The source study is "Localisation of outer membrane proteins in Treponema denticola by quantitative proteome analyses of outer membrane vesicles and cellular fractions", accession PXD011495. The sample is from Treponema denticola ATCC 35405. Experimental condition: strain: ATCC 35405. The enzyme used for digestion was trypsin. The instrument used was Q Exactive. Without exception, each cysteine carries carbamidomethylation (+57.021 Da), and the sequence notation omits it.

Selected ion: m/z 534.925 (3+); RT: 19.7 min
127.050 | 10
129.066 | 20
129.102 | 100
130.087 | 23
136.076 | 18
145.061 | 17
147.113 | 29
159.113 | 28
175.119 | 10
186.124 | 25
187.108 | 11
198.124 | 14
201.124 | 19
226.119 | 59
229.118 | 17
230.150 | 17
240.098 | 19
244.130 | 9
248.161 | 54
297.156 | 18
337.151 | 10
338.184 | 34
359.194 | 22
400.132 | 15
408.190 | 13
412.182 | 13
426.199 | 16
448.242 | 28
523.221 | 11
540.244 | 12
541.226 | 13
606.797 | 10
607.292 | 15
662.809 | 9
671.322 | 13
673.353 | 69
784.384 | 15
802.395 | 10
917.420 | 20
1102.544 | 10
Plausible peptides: {"GSVEQGKDEPQAETK": "99%"}
Chemical formula: C65H107N19O28 | Theoretical neutral mass: 1601.7533 Da | Cleavages seen: 9 of 14 | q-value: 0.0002 | From protein: Organic solvent tolerance-like N-terminal domain-containing protein (TDE_0645, Q73PZ9) | Location: 213-227 | Organism: Treponema denticola | Measured neutral mass: 1601.753 Da
What each peak is: 127.050 = b2-H2O, 129.102 = y1-H2O, 130.087 = y1-NH3, 145.061 = b2, 147.113 = y1, 159.113 = internal-SV-CO, 186.124 = internal-GK, 187.108 = internal-SV, 201.124 = internal-VE-CO, 226.119 = b3-H2O, 229.118 = internal-VE, 230.150 = y2-H2O, 244.130 = b3, 248.161 = y2, 297.156 = internal-PQA, 359.194 = y3-H2O, 426.199 = internal-EPQA, 448.242 = y4, 540.244 = b6-H2O, 541.226 = b6-NH3, 606.797 = y11-H2O^2, 607.292 = y11-NH3^2, 671.322 = y12-H2O^2, 673.353 = y6, 784.384 = y7-H2O, 802.395 = y7, 917.420 = y8, 1102.544 = y10